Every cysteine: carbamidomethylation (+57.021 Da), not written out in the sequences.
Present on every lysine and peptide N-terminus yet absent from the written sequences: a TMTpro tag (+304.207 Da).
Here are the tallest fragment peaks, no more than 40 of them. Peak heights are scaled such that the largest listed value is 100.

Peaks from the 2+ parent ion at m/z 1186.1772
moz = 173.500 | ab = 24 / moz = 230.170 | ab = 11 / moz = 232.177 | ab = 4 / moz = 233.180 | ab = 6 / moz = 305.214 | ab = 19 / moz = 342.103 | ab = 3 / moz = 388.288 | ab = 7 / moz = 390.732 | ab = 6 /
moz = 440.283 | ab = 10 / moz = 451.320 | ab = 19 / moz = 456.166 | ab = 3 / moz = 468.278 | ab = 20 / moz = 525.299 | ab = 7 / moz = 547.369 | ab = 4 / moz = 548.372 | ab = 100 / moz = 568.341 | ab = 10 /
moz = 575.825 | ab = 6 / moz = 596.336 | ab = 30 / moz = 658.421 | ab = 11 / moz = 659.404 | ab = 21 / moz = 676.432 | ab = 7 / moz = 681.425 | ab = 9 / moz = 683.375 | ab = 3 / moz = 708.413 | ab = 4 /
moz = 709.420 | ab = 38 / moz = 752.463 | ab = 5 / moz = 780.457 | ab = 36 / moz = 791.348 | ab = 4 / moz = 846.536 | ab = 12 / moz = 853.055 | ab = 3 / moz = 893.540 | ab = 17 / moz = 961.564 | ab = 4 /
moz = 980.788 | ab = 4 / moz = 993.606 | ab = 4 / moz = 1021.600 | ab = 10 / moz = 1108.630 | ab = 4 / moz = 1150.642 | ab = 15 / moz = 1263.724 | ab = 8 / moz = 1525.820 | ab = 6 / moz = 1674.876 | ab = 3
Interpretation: YGALALQEIFDGIQPK [99%]
PTMs: only the fixed ones; Elemental formula: C98[13C]14H177N21[15N]4O30; Calculated monoisotopic mass: 2370.3444 Da; Cleavages seen: 14 of 15; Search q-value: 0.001; Source protein: Exportin-2 (Cse1l, A0ABK0L107); Residues: 801-816; Neutral mass: 2370.340 Da; Residues whose order the peaks leave open: G12-I13
Identified fragments: tag ion = 305.214, a1 = 440.283, y1 = 451.320, b1 = 468.278, b2 = 525.299, y2 = 548.372, a3 = 568.341, b3 = 596.336, y3-H2O = 658.421, y3-NH3 = 659.404, y3 = 676.432, a4 = 681.425, b4 = 709.420, a5 = 752.463, b5 = 780.457, y5 = 846.536, b6 = 893.540, y6 = 961.564, a7 = 993.606, b7 = 1021.600, y7 = 1108.630, b8 = 1150.642, b9 = 1263.724, b11 = 1525.820

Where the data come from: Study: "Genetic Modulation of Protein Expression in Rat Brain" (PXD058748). The sample is from Rattus norvegicus. Recorded for this sample: material: whole brain. Protein digestion was performed with trypsin. Precursors were fragmented using HCD; instrument: Orbitrap Fusion.